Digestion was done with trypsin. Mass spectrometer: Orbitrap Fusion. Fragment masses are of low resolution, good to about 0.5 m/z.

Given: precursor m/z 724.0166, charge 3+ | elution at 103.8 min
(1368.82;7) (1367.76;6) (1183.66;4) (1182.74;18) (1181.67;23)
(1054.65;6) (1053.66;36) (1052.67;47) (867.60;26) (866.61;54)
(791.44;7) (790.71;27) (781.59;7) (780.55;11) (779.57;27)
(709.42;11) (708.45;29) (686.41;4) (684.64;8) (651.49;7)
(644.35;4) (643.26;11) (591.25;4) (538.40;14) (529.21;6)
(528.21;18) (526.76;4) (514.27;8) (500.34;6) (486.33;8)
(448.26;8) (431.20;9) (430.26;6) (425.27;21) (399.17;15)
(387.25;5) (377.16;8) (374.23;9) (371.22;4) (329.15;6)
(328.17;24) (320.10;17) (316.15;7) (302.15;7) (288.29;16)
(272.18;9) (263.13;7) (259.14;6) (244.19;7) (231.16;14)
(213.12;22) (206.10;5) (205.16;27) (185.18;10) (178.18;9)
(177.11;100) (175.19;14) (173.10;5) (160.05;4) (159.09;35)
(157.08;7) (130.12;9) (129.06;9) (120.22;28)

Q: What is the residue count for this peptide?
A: Peptide length = 19 residues.

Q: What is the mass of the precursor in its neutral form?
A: First m/z − 1.00728, then × 3: 2169.028 Da.

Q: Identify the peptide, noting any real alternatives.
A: GFDGVDPDWEWSAGLLHLR
Match confidence: almost certain, 99%
Lower-ranked matches: -

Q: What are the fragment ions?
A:
imm F 120.22
y1-H2O 157.08
imm W 159.09
y1 175.19
a2 177.11
b2 205.16
y3++ 213.12
y2 288.29
b3-H2O 302.15
b3 320.10
b4 377.16
y3 425.27
a5 448.26
b9-H2O++ 486.33
y9++ 526.76
y4 538.40
b6 591.25
y5 651.49
y11++ 684.64
y6 708.45
y6 iso1 709.42
y7 779.57
y7 iso1 780.55
y13++ 790.71
y8 866.61
y8 iso1 867.60
y9 1052.67
y9 iso1 1053.66
y10 1181.67
y10 iso1 1182.74
y11 1367.76